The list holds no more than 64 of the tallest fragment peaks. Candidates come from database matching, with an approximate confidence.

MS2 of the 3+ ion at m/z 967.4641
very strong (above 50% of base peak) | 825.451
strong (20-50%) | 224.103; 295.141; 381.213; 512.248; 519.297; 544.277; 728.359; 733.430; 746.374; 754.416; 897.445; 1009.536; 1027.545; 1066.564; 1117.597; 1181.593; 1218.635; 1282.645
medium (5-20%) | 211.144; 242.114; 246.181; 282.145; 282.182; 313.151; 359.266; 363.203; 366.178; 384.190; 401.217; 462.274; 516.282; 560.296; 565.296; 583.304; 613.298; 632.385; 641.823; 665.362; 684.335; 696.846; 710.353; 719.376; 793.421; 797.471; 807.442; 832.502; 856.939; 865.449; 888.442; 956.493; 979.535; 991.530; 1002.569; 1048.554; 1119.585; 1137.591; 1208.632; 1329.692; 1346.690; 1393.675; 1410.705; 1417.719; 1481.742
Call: TTPPSVYPLAPGS(ph)AAQTN(deam)SM(ox)VTLGCLVK
Estimated confidence: 0.98
Theoretical neutral mass: 2899.3748 Da | Mass error: -1.5 ppm | Backbone bonds with an ion: 16 of 27 | Observed mass: 2899.370 Da | Stretches of unproven order: T1-V6, P8-L9, P11-A14, T17-N18, V27-K28
Annotation:
internal PL	211.144
y2	246.181
b3-H2O	282.145
internal PLA	282.182
y3	359.266
internal PPSV	381.213
y4	462.274
y5	519.297
internal PPSVY	544.277
b6-H2O	565.296
b6	583.304
y6	632.385
y12 2+	641.823
y13-H2O 2+	696.846
b7-H2O	728.359
y7	733.430
b7	746.374
y8	832.502
y18-H3PO4 2+	888.442
b9	956.493
y9	979.535
y10-CH4SO	1002.569
b10-H2O	1009.536
b10	1027.545
y10-H2O	1048.554
y10	1066.564
y11-CH4SO	1117.597
y12-CH4SO	1218.635
y12	1282.645
y13-CH4SO	1346.690
y13-NH3	1393.675
y13	1410.705
y14	1481.742

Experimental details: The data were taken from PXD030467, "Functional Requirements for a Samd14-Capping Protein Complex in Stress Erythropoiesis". Note that the instrument was Q Exactive.